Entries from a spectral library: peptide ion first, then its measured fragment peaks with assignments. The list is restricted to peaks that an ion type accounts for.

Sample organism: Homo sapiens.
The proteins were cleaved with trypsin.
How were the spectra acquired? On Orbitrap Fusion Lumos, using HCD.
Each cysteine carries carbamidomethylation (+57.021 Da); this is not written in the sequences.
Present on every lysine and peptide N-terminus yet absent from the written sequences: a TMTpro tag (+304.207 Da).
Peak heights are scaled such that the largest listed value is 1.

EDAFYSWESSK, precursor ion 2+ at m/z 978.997
549.284,1.000[b(2)+] 767.390,0.933[b(4)+] 1027.538,0.827[y(6)+] 625.385,0.823[y(3)+] 930.454,0.798[b(5)+] 1190.602,0.551[y(7)+] 1017.485,0.544[b(6)+] 620.322,0.534[b(3)+] 940.507,0.496[y(5)+] 1332.609,0.485[b(8)+]
754.427,0.465[y(4)+] 451.320,0.445[y(1)+] 538.353,0.423[y(2)+] 434.258,0.353[b(1)+] 1408.709,0.348[y(9)+] 999.476,0.277[b(6)-H2O+] 739.396,0.266[a(4)+] 305.214,0.235[intact tag] 902.459,0.232[a(5)+] 969.991,0.221[precursor-H2O++]
1337.672,0.212[y(8)+] 1203.561,0.200[b(7)+] 1185.554,0.191[b(7)-H2O+] 1175.570,0.184[a(7)+] 1523.735,0.183[y(10)+] 1419.639,0.139[b(9)+] 989.491,0.108[a(6)+] 406.262,0.102[a(1)+] 736.416,0.097[y(4)-H2O+] 1506.677,0.083[b(10)+]
592.326,0.074[a(3)+] 1488.659,0.071[b(10)-H2O+] 1304.611,0.065[a(8)+] 1314.597,0.063[b(8)-H2O+] 1401.626,0.054[b(9)-H2O+] 1009.527,0.043[y(6)-H2O+] 1172.589,0.040[y(7)-H2O+] 1505.715,0.034[y(10)-H2O+] 1390.697,0.031[y(9)-H2O+] 1478.671,0.030[a(10)+]
922.493,0.026[y(5)-H2O+] 159.092,0.025[immonium W] 607.373,0.024[y(3)-H2O+]
ID confidence: almost certain, 99%

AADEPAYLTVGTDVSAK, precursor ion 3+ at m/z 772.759
859.448,1.000[b(6)+] 691.358,0.638[b(4)+] 136.076,0.580[immonium Y] 609.389,0.513[y(3)+] 451.320,0.351[y(1)+] 1022.511,0.332[b(7)+] 522.357,0.282[y(2)+] 981.553,0.266[y(7)+] 708.458,0.196[y(4)+] 360.191,0.185[internal YLT-H2O]
562.316,0.169[b(3)+] 823.484,0.112[y(5)+] 1135.594,0.104[b(8)+] 1218.632,0.088[b(9)-H2O+] 924.532,0.087[y(6)+] 963.542,0.083[y(7)-H2O+] 994.516,0.060[a(7)+] 173.128,0.058[internal TV-CO] 831.453,0.053[a(6)+] 1080.622,0.048[y(8)+]
447.289,0.048[b(2)+] 256.093,0.045[internal GTD-H2O] 376.252,0.045[b(1)+] 841.437,0.044[b(6)-H2O+] 373.171,0.038[internal VGTD] 249.159,0.037[internal YL-CO] 1237.646,0.035[b(9)+ 13C] 1236.643,0.035[b(9)+] 305.214,0.035[intact tag] 332.160,0.035[internal PAY]
788.411,0.032[b(5)+] 1181.668,0.031[y(9)+] 663.363,0.029[a(4)+] 378.202,0.028[internal YLT] 169.097,0.026[internal PA] 197.128,0.025[internal LT-H2O] 1062.612,0.024[y(8)-H2O+] 591.379,0.023[y(3)-H2O+] 645.357,0.022[internal PAYLTV] 141.102,0.021[internal PA-CO]
215.139,0.021[internal LT] 1163.657,0.021[y(9)-H2O+] 201.123,0.020[internal TV] 277.154,0.018[internal YL] 1317.702,0.017[b(10)-H2O+] 187.107,0.017[internal VS] 274.103,0.016[internal GTD] 258.145,0.015[internal TVG] 217.082,0.014[internal TD] 673.348,0.013[b(4)-H2O+]
1004.501,0.011[b(7)-H2O+] 690.448,0.010[y(4)-H2O+] 1107.600,0.010[a(8)+]
ID confidence: almost certain, 99%